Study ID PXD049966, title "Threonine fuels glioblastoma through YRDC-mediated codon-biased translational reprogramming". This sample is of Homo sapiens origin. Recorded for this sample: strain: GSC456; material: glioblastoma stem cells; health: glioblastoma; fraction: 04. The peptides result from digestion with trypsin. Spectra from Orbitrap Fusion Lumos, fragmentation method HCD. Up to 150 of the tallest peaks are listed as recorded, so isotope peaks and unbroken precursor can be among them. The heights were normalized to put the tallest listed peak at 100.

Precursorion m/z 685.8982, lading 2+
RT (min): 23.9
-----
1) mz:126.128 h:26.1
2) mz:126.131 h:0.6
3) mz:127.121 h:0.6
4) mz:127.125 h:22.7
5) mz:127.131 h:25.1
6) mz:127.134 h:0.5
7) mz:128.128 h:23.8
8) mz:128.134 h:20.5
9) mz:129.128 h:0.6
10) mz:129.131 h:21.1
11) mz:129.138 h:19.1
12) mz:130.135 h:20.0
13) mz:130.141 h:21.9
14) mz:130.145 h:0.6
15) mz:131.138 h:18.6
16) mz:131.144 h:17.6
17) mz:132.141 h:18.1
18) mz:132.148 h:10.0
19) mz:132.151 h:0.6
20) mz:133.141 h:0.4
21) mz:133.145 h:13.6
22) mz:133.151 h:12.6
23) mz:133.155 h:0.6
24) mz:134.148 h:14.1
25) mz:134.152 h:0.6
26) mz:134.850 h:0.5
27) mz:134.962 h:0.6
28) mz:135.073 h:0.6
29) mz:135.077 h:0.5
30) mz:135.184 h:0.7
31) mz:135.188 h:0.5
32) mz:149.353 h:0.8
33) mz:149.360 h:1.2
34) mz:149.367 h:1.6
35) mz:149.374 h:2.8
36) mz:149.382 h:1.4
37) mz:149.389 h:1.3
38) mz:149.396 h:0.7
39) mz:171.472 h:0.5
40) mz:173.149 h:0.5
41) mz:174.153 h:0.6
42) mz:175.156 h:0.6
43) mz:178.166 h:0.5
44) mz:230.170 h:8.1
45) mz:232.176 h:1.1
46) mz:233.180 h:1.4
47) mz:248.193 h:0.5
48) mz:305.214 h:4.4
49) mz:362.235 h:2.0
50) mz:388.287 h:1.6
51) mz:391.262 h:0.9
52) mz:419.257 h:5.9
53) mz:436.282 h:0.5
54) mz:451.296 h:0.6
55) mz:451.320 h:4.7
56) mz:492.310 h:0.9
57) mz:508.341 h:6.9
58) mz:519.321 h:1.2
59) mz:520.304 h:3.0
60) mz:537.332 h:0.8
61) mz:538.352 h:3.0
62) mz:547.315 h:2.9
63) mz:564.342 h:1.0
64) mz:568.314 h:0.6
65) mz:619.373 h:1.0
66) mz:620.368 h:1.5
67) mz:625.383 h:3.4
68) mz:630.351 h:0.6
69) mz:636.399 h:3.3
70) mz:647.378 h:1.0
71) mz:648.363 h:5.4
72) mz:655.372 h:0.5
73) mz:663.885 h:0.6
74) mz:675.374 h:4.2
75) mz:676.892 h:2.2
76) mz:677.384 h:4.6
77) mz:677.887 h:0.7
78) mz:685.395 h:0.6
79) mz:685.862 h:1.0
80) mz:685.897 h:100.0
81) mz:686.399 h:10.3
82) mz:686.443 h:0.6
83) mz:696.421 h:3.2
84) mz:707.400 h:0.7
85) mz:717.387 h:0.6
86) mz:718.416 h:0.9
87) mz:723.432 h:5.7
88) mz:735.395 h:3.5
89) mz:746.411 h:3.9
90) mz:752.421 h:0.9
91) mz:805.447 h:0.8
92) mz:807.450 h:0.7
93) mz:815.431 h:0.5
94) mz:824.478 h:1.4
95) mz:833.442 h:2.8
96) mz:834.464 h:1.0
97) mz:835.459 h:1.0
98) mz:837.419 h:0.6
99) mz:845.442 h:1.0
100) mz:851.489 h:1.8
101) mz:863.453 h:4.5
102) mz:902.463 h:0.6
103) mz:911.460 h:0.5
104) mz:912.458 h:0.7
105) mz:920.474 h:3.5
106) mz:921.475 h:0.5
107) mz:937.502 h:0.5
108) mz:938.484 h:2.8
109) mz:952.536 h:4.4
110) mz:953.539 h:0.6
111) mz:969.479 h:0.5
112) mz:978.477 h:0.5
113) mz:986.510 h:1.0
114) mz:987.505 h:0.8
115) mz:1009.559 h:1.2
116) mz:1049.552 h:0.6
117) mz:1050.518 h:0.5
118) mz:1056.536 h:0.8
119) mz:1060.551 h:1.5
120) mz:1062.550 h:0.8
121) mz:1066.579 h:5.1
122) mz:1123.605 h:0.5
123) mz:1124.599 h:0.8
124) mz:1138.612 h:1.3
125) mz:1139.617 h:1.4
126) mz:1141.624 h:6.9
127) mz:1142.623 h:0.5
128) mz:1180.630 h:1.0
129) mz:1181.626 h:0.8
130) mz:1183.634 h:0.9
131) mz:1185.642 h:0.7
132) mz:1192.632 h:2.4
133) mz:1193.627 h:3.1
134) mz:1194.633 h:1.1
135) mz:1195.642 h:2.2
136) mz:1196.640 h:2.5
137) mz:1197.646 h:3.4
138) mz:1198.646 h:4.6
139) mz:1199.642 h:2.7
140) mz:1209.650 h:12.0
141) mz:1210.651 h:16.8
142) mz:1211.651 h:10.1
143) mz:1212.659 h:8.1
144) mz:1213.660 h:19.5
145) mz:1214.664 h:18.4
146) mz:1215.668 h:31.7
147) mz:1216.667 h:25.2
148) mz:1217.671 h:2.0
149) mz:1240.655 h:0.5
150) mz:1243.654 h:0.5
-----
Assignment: [TMTpro]-GGQQASSK[TMTpro]
How sure: very high
Lower-ranked matches: n/a
Mods: a TMTpro tag on the N-terminus and a TMTpro tag on K8 | Bond coverage: 7 of 7 | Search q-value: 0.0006 | Species: Homo sapiens | Measured neutral mass: 1369.782 Da | Order not shown by the fragments: none
Peak annotations: reporter at 126.128, reporter at 126.131, reporter at 127.121, reporter at 127.125, reporter at 127.131, reporter at 127.134, reporter at 128.128, reporter at 128.134, reporter at 129.128, reporter at 129.131, reporter at 129.138, reporter at 130.135, reporter at 130.141, reporter at 130.145, reporter at 131.138, reporter at 131.144, reporter at 132.141, reporter at 132.148, reporter at 132.151, reporter at 133.141, reporter at 133.145, reporter at 133.151, reporter at 133.155, reporter at 134.148, reporter at 134.152, intact tag at 305.214, b1 at 362.235, a2 at 391.262, b2 at 419.257, y1 at 451.320, a3 at 519.321, y2 at 538.352, b3 at 547.315, y3 at 625.383, a4 at 647.378, b4 at 675.374, p-H2O^2+ at 676.892, p-NH3^2+ at 677.384, p-NH3^2+ iso1 at 677.887, p^2+ at 685.897, p^2+ iso1 at 686.399, y4 at 696.421, a5 at 718.416, b5 at 746.411, a6 at 805.447, y5-NH3 at 807.450, b6-H2O at 815.431, y5 at 824.478, b6 at 833.442, b7-H2O at 902.463, b7 at 920.474, b7 iso1 at 921.475, y6 at 952.536, y6 iso1 at 953.539, y7 at 1009.559
Another precursor seems to contribute: [TMTpro]-NTQSQGK[TMTpro]/2 at m/z 685.90, with y2 at 508.341, b2 at 520.304, y3 at 636.399, b3 at 648.363, y4 at 723.432, b4 at 735.395, y5 at 851.489, b5 at 863.453